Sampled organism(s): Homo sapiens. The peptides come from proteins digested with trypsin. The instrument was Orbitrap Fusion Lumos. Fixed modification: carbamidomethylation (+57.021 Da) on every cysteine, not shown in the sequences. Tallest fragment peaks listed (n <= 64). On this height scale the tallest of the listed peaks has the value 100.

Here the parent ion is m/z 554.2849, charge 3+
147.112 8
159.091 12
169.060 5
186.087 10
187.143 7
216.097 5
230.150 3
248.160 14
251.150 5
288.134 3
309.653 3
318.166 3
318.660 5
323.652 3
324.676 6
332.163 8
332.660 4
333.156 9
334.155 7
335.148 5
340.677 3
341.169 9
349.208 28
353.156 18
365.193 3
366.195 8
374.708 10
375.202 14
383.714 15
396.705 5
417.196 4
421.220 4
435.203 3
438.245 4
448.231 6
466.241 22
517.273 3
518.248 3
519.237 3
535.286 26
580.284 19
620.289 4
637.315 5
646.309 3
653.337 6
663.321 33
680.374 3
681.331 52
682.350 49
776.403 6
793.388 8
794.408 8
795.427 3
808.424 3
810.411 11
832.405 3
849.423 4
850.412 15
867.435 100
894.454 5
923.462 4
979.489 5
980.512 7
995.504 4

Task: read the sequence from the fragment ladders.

Taking the precursor at m/z 554.2849 with its charge of 3+, we get a neutral mass of 1659.833 Da.

Series: y; read from: C-terminus; start: water plus a proton (19.018):
y1 147.112: +128.094 = K
y2 248.160: +101.048 = T
y3 349.208: +101.048 = T
y4 535.286: +186.078 = W
y5 682.350: +147.064 = F
y6 810.411: +128.061 = Q
y7 867.435: +57.024 = G
y8 980.512: +113.077 = L/I
Spacing between the final y ion and MH+: 680.33 = an open gap

b ladder (N-terminus first), start = proton (1.007):
b2 216.097: +215.090 = tentatively N + T, or Q + S, order unknown
b3 353.156: +137.059 = H
b4 466.241: +113.085 = L/I
b5 580.284: +114.043 = N
b6 681.331: +101.047 = T
b7 794.408: +113.077 = L/I
b9 979.489: +185.081 = tentatively A + N, or G + Q, order unknown

Result: <215.090>HLNTLGQFWTTK, incomplete where a mass is shown. Each L may be isoleucine.

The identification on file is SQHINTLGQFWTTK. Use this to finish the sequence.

215.090 = SQ (calculated 215.091)
Whole peptide: calculated 1659.837 Da, measured 1659.833.

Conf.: 99%
Matched peaks:
mz,ion
147.112,y1
159.091,imm(W)
186.087,internal GQ
216.097,b2
230.150,y2-H2O
248.160,y2
251.150,internal HI
288.134,internal WT
332.163,b6-H2O++
332.660,b6-NH3++
333.156,internal GQF
334.155,internal FW
335.148,b3-H2O
341.169,b6++
349.208,y3
353.156,b3
365.193,internal HIN
396.705,y6-H2O++
435.203,internal FWT
438.245,a4
448.231,b4-H2O
466.241,b4
517.273,y4-H2O
519.237,internal GQFW
535.286,y4
580.284,b5
653.337,a6
663.321,b6-H2O
681.331,b6
682.350,y5
776.403,b7-H2O
793.388,y6-NH3
794.408,b7
810.411,y6
849.423,y7-H2O
850.412,y7-NH3
867.435,y7
979.489,b9
980.512,y8